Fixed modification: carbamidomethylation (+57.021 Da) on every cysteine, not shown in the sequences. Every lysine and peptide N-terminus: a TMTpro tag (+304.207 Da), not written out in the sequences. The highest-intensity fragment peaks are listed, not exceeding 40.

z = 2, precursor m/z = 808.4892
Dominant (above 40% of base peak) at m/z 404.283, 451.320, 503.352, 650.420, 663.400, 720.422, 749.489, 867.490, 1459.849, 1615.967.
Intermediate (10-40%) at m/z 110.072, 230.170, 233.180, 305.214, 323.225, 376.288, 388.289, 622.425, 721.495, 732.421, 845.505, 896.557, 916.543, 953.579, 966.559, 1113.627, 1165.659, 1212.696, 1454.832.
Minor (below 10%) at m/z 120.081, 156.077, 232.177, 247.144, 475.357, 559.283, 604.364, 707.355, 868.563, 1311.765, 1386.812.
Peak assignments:
mz,ion
451.32,y1 +K
663.40,y3 +PD
720.42,y4 +G
867.49,y5 +F
966.56,y6 +V
1113.63,y7 +F
1212.70,y8 +V
404.28,b1 +V
503.35,b2 +V
650.42,b3 +F
749.49,b4 +V
896.56,b5 +F
953.58,b6 +G
1165.66,b8 +PD
376.29,a1
475.36,a2
622.43,a3
721.50,a4
868.56,a5
1615.97,p
247.14,int. VF
120.08,immonium F
305.21,cleaved tag
Call: VVFVFGPDK (high)
Modified residues: only the fixed ones | Elemental formula: C66[13C]14H124N12[15N]4O18 | Backbone bonds with an ion: 7 of 8 | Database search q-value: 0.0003 | Protein: Peroxiredoxin-6 (PRDX6, A0A9F2N7J1) | Protein's organism: Python bivittatus | Measured neutral mass: 1614.964 Da | Residues the ladder does not order: P7-D8

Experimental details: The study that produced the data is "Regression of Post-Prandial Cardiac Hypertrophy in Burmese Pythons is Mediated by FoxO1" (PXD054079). In terms of species, the sample is from Python bivittatus. Experimental condition: material: heart ventricle tissue; mixed: pooled feeding timepoints (TMT multiplex). Proteins were proteolysed with trypsin. The measurements were made on Q Exactive HF-X. These are deconvoluted peaks, so an ion of higher charge, the precursor included, can appear at its 1+ m/z.